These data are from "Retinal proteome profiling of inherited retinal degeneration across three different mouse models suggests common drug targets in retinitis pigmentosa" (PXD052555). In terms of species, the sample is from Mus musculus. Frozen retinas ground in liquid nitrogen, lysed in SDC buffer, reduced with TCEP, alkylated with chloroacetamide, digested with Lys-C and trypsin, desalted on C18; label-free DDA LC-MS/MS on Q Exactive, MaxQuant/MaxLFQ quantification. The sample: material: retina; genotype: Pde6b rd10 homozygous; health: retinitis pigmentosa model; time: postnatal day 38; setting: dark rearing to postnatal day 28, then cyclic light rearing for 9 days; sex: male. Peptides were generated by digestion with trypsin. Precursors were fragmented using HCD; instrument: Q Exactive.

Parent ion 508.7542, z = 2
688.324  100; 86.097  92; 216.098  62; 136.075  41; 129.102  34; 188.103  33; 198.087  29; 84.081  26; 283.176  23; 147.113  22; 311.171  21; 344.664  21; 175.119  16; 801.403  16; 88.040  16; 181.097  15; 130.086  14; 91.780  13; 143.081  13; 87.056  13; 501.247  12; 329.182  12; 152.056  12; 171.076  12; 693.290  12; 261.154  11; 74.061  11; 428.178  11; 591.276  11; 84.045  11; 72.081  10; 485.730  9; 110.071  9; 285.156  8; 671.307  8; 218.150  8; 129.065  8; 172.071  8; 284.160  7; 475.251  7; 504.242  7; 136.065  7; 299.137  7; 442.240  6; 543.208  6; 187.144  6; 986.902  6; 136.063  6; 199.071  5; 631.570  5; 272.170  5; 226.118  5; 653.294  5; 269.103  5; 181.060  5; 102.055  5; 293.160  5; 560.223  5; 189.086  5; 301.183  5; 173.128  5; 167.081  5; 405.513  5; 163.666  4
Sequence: NTLPSNENK [99%]
Modifications: none
Formula: C41H69N13O17
Theoretical neutral mass: 1015.4934 Da
Matched intensity: 62%
Cleavages seen: 6 of 8
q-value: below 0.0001
From protein: Thymosin beta 15b like (Tmsb15l, Q8C0W0)
Residues: 27-35
Taxon: Mus musculus
Neutral mass: 1015.494 Da
Residues whose order the peaks leave open: N1-T2, N6-E7
Interpreted peaks: 688.324 [y6], 86.097 [L/I immonium], 216.098 [b2], 129.102 [y1-H2O], 188.103 [a2], 198.087 [b2-H2O], 84.081 [K-NH3 immonium], 147.113 [y1], 311.171 [b3-H2O], 344.664 [y6^2], 801.403 [y7], 130.086 [y1-NH3], 87.056 [a1], 329.182 [b3], 261.154 [y2], 74.061 [T immonium], 428.178 [internal PSNE], 591.276 [y5], 84.045 [E-H2O immonium], 671.307 [y6-NH3], 504.242 [y4], 299.137 [internal PSN], 199.071 [b2-NH3], 102.055 [E immonium], 301.183 [a3]